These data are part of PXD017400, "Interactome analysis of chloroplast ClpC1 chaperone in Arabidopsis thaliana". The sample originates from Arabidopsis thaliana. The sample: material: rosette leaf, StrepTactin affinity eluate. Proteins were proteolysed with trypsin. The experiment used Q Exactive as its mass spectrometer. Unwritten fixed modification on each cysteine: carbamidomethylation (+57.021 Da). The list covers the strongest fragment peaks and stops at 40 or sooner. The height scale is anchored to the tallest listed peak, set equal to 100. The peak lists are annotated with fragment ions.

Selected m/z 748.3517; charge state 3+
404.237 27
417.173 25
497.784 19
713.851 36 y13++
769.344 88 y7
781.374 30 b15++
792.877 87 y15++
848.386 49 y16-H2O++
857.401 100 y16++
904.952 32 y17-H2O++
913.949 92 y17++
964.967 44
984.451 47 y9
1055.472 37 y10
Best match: ADETLESAKDKASQSYDSAAR - fairly high, 90%
Calculated mass: 2242.0349 Da
Precursor mass error: -0.7 ppm
Intensity explained: 84%
Bonds covered: 8 of 20
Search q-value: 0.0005
Neutral mass: 2242.033 Da